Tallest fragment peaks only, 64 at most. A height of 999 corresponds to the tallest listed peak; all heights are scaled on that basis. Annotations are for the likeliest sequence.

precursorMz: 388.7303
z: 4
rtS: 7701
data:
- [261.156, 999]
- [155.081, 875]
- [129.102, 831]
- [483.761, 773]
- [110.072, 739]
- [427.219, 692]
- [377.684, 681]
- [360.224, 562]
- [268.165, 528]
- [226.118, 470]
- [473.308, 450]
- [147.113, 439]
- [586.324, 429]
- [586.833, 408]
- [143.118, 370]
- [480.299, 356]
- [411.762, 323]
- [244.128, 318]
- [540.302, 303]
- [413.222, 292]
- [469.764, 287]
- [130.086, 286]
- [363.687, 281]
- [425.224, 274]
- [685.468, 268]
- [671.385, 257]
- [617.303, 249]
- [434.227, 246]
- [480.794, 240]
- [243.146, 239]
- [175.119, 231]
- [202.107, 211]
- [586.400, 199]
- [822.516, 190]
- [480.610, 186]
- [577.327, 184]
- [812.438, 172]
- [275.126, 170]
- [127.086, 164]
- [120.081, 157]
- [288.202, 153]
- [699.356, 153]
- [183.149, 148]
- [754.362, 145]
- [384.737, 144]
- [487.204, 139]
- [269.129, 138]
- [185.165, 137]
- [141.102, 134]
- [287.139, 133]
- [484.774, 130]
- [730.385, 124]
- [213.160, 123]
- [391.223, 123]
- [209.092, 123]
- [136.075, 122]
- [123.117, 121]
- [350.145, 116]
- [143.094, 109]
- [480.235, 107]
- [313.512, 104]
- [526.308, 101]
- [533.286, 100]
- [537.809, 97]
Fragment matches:
* 147.113 = y1
* 261.156 = y2
* 360.224 = y3
* 473.308 = y4
* 586.400 = y5
* 685.468 = y6
* 822.516 = y7
* 411.762 = y7²⁺
* 480.299 = y8²⁺
* 537.809 = y9²⁺
* 586.324 = y10²⁺
* 391.223 = y10³⁺
* 671.385 = y12²⁺
* 268.165 = b3
* 730.385 = b7
* 434.227 = b8²⁺
* 483.761 = b9²⁺
* 540.302 = b10²⁺
* 129.102 = y1-H2O
* 130.086 = y1-NH3
* 243.146 = y2-H2O
* 244.128 = y2-NH3
* 577.327 = y10-H2O²⁺
* 425.224 = b8-H2O²⁺
* 183.149 = a2
* 127.086 = int PG-CO
* 155.081 = int PG
* 185.165 = int VL-CO
* 213.160 = int VL
* 275.126 = int HH
* 350.145 = int PDH
* 487.204 = int PDHH
* 617.303 = int PGLPDH
* 699.356 = int PDHHVL
* 110.072 = H immonium
Proposed sequence: LPGLPDHHVLLVNK
How sure: 99%
Mods: none; Formula: C72H118N20O18; Monoisotopic mass: 1550.8933 Da; Backbone bonds with an ion: 12 of 13; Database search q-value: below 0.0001; Order not shown by the fragments: L1-P2

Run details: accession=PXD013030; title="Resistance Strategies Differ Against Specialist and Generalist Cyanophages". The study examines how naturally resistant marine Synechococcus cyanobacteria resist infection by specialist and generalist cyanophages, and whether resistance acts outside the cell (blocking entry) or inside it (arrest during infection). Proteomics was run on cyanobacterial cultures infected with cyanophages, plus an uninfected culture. Recorded for this sample: organism: Synechococcus; treatment: uninfected. Enzyme used for proteolysis: trypsin. Mass spectrometer Q Exactive, fragmentation HCD.